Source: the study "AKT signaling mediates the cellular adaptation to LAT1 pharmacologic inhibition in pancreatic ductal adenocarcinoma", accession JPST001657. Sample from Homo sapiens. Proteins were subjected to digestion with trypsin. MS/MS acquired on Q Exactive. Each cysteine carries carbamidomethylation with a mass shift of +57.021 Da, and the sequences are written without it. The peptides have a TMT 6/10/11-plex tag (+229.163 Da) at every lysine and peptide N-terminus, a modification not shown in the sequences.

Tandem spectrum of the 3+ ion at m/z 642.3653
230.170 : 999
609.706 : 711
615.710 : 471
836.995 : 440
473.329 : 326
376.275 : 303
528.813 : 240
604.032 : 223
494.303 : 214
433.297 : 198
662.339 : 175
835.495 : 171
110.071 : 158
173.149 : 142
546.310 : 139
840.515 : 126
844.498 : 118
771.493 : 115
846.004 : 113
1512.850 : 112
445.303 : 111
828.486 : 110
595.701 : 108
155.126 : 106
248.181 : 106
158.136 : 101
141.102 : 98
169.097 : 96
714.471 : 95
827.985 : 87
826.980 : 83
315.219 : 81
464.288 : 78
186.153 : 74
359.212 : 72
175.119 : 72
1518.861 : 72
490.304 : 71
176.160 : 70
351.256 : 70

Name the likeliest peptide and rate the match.
EKRDS(ph)GPAIGK
Confidence in the match: 99%

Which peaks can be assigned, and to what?
230.170 tag ion | 359.212 b1+ | 376.275 y1+ | 433.297 y2+ | 494.303 b4++ | 528.813 b5-H3PO4++ | 609.706 precursor-H3PO4+++ | 714.471 y5+ | 771.493 y6+ | 840.515 y7-H3PO4+